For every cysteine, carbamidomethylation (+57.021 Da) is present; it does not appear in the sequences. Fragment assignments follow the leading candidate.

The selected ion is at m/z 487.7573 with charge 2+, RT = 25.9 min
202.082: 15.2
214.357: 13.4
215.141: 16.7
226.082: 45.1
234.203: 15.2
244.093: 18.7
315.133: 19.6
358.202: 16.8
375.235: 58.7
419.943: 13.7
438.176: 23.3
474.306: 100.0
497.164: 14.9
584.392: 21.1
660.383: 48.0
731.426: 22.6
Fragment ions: 375.235 -> y2+; 474.306 -> y3+; 660.383 -> y4+; 731.426 -> y5+; 244.093 -> b2+; 315.133 -> b3+; 358.202 -> y2-NH3+; 226.082 -> b2-H2O+
Proposed peptides: {"ENAWVK(lac)R": "90%"}
Modified residues: lactylation on K6
Formula: C43H67N13O13
Matched intensity: 71%
Cleavages seen: 4 of 6
Protein match: Eukaryotic translation initiation factor 4B (EIF4B, P23588)
Residues the ladder does not order: E1-N2, K6-R7

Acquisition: The biological material was derived from Homo sapiens. The study asks whether the sirtuins SIRT1 and SIRT3 remove lysine lactylation (Kla) and which proteins they target. Proteins from wild-type, SIRT1 knockout and SIRT3 knockout HepG2 cells were digested, and lactylated or acetylated peptides were enriched with pan-specific antibodies and quantified. Proteins were cut into peptides with trypsin. Mass spectrometer: Q Exactive HF. Fragmentation method: HCD.